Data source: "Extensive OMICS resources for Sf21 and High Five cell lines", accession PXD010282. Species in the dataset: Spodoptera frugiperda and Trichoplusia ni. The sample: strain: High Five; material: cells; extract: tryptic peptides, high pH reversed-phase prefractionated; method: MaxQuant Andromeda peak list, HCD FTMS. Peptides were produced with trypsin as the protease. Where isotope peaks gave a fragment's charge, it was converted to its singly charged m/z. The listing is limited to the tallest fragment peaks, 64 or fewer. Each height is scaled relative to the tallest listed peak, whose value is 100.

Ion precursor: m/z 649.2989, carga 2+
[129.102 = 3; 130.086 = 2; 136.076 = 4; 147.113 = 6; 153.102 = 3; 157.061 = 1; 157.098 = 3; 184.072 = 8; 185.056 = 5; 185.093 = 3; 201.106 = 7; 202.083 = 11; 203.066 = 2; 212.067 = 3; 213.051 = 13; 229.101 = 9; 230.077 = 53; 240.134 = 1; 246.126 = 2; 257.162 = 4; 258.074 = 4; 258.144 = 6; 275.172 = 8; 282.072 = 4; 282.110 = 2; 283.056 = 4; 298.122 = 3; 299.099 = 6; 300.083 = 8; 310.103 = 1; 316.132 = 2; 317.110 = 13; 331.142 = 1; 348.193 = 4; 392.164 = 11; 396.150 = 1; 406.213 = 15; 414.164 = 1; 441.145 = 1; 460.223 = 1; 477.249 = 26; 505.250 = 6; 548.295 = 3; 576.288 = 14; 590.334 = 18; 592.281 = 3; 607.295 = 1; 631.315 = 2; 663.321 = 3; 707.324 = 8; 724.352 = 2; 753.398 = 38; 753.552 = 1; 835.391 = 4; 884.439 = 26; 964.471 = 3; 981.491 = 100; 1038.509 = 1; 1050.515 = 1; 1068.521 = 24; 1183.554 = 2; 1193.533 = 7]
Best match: NDSPMYLAMQK, 99%
Calculated monoisotopic mass: 1296.5842 Da | Precursor error: -0.8 ppm | Matched intensity: 89% | Bonds covered: 10 of 10 | Protein: RNA helicase (LOC113500580, A0A7E5W9R2) | Residues: 524-534 | Neutral mass: 1296.583 Da | Residues the ladder does not order: none
Peak identities:
[129.102 = 3 "y1-H2O"; 130.086 = 2 "y1-NH3"; 136.076 = 4 "imm Y"; 147.113 = 6 "y1"; 153.102 = 3 "n/a"; 157.061 = 1 "n/a"; 157.098 = 3 "internal SP-CO"; 184.072 = 8 "n/a"; 185.056 = 5 "internal DS-H2O"; 185.093 = 3 "internal SP"; 201.106 = 7 "internal PM-CO"; 202.083 = 11 "a2"; 203.066 = 2 "internal DS"; 212.067 = 3 "b2-H2O"; 213.051 = 13 "b2-NH3"; 229.101 = 9 "internal PM"; 230.077 = 53 "b2"; 240.134 = 1 "n/a"; 246.126 = 2 "n/a"; 257.162 = 4 "y2-H2O"; 258.074 = 4 "n/a"; 258.144 = 6 "y2-NH3"; 275.172 = 8 "y2"; 282.072 = 4 "n/a"; 282.110 = 2 "n/a"; 283.056 = 4 "n/a"; 298.122 = 3 "internal SPM-H2O"; 299.099 = 6 "b3-H2O"; 300.083 = 8 "b3-NH3"; 310.103 = 1 "n/a"; 316.132 = 2 "internal SPM"; 317.110 = 13 "b3"; 331.142 = 1 "internal AMQ"; 348.193 = 4 "internal YLA"; 392.164 = 11 "internal PMY"; 396.150 = 1 "b4-H2O"; 406.213 = 15 "y3"; 414.164 = 1 "b4"; 441.145 = 1 "n/a"; 460.223 = 1 "y4-NH3"; 477.249 = 26 "y4"; 505.250 = 6 "internal PMYL"; 548.295 = 3 "n/a"; 576.288 = 14 "internal PMYLA"; 590.334 = 18 "y5"; 592.281 = 3 "y10²⁺"; 607.295 = 1 "n/a"; 631.315 = 2 "n/a"; 663.321 = 3 "n/a"; 707.324 = 8 "internal PMYLAM"; 724.352 = 2 "n/a"; 753.398 = 38 "y6"; 753.552 = 1 "n/a"; 835.391 = 4 "n/a"; 884.439 = 26 "y7"; 964.471 = 3 "y8-NH3"; 981.491 = 100 "y8"; 1038.509 = 1 "n/a"; 1050.515 = 1 "y9-H2O"; 1068.521 = 24 "y9"; 1183.554 = 2 "y10"; 1193.533 = 7 "n/a"]